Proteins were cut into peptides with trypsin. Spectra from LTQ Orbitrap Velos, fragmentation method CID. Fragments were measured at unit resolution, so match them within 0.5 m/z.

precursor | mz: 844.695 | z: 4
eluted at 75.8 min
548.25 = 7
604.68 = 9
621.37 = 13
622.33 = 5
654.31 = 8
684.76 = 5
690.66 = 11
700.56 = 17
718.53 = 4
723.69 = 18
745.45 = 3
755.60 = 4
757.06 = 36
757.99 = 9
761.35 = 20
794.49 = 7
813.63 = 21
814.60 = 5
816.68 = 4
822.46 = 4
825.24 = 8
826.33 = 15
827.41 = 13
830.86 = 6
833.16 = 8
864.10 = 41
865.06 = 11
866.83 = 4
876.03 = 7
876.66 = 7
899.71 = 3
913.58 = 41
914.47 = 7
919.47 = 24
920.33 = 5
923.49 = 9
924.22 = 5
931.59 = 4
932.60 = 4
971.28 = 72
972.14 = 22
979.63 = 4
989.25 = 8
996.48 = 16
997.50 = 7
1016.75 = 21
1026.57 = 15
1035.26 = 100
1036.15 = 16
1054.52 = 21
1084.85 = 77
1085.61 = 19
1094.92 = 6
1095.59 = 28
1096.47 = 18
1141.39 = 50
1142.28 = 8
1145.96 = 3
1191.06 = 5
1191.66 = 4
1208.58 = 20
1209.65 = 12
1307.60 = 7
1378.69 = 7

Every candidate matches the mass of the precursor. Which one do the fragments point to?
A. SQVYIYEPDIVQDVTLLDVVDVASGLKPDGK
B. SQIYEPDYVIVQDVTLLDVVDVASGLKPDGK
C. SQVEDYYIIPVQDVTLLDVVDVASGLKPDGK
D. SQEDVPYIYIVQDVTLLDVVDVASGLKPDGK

SQIYEPDYVIVQDVTLLDVVDVASGLKPDGK, listed as B. Tally of matched b and y ions: 17 for A, 25 for B, 16 for C and 18 for D.

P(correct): 99%
Fragment annotation:
- b5, 621.37
- b5 M+1, 622.33
- y20+++, 690.66
- y14++, 700.56
- y21+++, 723.69
- y15++, 757.06
- y22+++, 761.35
- y16++, 813.63
- y17++, 864.10
- b15++, 876.03
- y18++, 913.58
- y26+++, 919.47
- b16-H2O++, 923.49
- y19++, 971.28
- b17++, 989.25
- b8, 996.48
- b8 M+1, 997.50
- y28+++, 1016.75
- y20++, 1035.26
- y29+++, 1054.52
- y21++, 1084.85
- b9, 1095.59
- b9 M+1, 1096.47
- y22++, 1141.39
- b10-NH3, 1191.66
- b10, 1208.58
- b10 M+1, 1209.65
- b11, 1307.60